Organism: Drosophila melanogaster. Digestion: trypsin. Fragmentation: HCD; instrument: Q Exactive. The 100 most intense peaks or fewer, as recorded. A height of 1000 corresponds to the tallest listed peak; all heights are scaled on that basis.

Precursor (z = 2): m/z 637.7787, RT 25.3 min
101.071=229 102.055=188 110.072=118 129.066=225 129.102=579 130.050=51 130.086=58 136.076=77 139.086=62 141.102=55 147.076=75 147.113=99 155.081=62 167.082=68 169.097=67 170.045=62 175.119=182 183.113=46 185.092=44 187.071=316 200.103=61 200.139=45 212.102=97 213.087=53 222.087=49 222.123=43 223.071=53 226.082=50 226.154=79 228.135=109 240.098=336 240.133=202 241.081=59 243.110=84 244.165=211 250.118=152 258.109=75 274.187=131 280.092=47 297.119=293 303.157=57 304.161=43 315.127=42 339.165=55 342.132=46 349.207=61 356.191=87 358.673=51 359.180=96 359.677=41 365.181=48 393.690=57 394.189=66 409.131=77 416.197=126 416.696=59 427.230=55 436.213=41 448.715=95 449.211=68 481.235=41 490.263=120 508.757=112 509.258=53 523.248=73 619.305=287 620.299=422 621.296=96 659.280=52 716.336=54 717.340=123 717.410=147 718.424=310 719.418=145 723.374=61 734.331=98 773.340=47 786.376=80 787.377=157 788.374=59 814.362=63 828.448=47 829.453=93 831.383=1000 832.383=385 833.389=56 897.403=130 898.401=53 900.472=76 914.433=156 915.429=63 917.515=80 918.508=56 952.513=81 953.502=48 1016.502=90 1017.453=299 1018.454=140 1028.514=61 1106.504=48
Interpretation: EQGEPDESEVR
Posterior probability: 99%
Runners-up: none found
Modified residues: none
Elemental formula: C50H79N15O24
Precursor mass error: +0.5 ppm
Explained intensity: 36%
Cleavages seen: 8 of 10
Identified fragments:
- 831.383: y7
- 832.383: y7 isotope
- 240.098: b2-H2O
- 1017.453: y9
- 297.119: b3-H2O
- 619.305: y5
- 101.071: immonium Q
- 102.055: a1
- 175.119: y1
- 1018.454: y9 isotope
- 274.187: y2
- 416.197: y7++
- 490.263: y4
- 734.331: y6
- 258.109: b2
- 814.362: y7-NH3
- 416.696: y7++ isotope
- 241.081: b2-NH3
- 833.389: y7 2nd isotope
- 342.132: internal-EPD
- 315.127: b3